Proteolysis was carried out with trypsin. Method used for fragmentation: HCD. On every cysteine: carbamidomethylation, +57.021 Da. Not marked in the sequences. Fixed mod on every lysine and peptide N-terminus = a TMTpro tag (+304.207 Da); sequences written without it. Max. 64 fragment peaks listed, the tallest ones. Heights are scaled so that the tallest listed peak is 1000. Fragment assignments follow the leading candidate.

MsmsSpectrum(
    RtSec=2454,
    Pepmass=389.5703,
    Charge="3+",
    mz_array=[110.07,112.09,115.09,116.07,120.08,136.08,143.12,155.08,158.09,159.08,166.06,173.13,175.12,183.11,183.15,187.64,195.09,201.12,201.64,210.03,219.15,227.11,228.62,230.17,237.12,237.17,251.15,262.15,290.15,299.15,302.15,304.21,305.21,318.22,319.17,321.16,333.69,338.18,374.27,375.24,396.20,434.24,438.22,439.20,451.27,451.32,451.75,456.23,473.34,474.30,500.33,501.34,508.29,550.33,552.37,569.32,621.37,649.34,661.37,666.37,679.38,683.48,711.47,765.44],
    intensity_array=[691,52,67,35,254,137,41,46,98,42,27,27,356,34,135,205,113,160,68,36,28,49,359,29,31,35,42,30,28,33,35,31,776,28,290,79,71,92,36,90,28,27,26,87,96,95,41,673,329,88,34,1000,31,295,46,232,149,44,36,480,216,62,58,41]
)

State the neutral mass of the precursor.
Using (m/z − 1.00728) × 3, the mass is 1165.689 Da.

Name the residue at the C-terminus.
Arginine [R].

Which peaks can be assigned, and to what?
501.34 = b2 | 305.21 = cleaved tag | 110.07 = imm(H) | 456.23 = y4 | 666.37 = y6 | 228.62 = y4^2 | 175.12 = y1 | 473.34 = a2 | 319.17 = y3 | 569.32 = y5 | 195.09 = HG internal | 158.09 = y1-NH3 | 439.20 = y4-NH3 | 333.69 = y6^2 | 683.48 = a4 | 711.47 = b4 | 112.09 = imm(R-NH3) | 649.34 = y6-NH3 | 251.15 = IH internal | 765.44 = y7 | 374.27 = a1 | 302.15 = y3-NH3 | 262.15 = y2 | 438.22 = y4-H2O

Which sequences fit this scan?
PVPIHGSR, 99%

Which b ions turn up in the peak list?
b2 and b4.

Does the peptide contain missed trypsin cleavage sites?
It has none.

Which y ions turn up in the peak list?
y1, y2, y3, y4, y5, y6 and y7.